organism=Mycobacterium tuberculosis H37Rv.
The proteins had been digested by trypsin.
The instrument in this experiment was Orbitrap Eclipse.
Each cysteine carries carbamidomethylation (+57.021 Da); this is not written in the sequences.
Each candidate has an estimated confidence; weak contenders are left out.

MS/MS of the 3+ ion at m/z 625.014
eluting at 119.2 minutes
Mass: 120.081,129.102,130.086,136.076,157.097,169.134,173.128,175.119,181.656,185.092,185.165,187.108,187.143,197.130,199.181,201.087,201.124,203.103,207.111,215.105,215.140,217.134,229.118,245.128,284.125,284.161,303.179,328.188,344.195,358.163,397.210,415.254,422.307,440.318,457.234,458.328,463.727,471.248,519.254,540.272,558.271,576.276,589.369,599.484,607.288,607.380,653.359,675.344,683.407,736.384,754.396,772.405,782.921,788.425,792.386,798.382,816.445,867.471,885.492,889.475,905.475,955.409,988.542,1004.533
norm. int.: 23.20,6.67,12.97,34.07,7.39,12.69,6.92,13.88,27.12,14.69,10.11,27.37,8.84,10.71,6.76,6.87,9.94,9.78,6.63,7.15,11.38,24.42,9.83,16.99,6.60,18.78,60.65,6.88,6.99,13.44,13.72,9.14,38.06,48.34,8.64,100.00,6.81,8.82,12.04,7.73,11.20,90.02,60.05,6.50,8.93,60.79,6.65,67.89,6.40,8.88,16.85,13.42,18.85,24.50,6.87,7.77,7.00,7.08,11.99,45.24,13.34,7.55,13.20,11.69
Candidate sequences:
  TTVLLDEIVTLVGTDQR [99%]
Calculated mass: 1872.0204 Da | Matched intensity: 37% | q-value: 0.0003 | Precursor neutral mass: 1872.020 Da | Stretches of unproven order: V3-L4, L5-E7, T14-D15
Peak assignments: 175.12 y1 +R, 303.18 y2 +Q, 519.25 y4 +TD, 576.28 y5 +G, 675.34 y6 +V, 788.43 y7 +L, 889.48 y8 +T, 988.54 y9 +V, 203.10 b2 +TT, 415.25 b4 +VL, 772.41 b7 +LDE, 885.49 b8 +I, 558.27 y5-H2O, 185.09 b2-H2O, 284.16 b3-H2O, 754.40 b7-H2O, 358.16 int. LDE, 471.25 int. LLDE